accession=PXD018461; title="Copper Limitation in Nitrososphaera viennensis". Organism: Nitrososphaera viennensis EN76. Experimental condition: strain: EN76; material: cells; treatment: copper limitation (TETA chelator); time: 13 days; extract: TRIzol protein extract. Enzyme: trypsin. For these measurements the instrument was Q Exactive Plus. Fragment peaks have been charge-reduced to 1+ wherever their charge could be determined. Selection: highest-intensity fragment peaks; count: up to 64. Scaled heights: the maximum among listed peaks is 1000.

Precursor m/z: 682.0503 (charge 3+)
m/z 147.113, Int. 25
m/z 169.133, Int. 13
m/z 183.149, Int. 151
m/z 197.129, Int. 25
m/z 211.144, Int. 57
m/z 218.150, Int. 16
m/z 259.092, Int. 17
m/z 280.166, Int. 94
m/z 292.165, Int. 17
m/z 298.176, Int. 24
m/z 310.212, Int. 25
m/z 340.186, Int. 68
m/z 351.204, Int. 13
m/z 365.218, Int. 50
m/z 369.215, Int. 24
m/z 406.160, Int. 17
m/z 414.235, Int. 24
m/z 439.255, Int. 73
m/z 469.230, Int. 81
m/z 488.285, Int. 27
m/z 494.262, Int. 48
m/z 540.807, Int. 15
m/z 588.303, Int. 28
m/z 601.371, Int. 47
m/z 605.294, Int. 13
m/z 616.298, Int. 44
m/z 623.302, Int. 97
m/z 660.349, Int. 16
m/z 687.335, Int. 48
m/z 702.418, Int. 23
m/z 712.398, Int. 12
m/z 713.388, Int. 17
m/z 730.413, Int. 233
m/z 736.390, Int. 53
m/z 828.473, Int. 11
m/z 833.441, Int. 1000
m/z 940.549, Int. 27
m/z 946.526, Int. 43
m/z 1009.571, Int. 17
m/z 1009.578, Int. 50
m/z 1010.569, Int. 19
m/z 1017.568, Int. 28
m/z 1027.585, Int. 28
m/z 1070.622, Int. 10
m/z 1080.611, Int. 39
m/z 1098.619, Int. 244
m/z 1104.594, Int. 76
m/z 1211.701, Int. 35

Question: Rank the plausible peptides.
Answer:
#1 KYPVIEPISAIPIEEFAK | 0.99

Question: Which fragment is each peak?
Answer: y1 147.11, int. PV-28 169.13, int. PI-28 183.15, int. PV 197.13, int. PI 211.14, y2 218.15, int. EE 259.09, int. PIS-18 280.17, b2 292.17, int. PIS 298.18, int. PVI 310.21, int. IEP 340.19, y3 365.22, int. PISA 369.22, int. EEF 406.16, b7^2 414.24, int. PVIE 439.26, int. PIEE 469.23, b4 488.29, y4 494.26, b10-18^2 540.81, b5 601.37, y5-18 605.29, int. PIEEF 616.30, y5 623.30, int. PIEEFA 687.34, b13-18^2 702.42, b6-18 712.40, b6-17 713.39, b6 730.41, y6 736.39, y15^2 828.47, y7 833.44, b8 940.55, y8 946.53, b9-18 1009.57, b9-18 isotope 1010.57, y9 1017.57, b9 1027.59, a10 1070.62, b10-18 1080.61, b10 1098.62, y10 1104.59, b11 1211.70

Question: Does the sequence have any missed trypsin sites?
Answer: 1 in total, after K1.

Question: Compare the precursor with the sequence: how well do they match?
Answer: Referenced to the computed m/z of 682.0504, the error is -0.1 ppm.

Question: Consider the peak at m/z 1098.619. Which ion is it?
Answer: It is b10 at m/z 1098.619: the first 10 residues (KYPVIEPISA), charge 1+.

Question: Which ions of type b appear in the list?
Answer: b2, b4, b5, b6, b7, b8, b9, b10 and b11.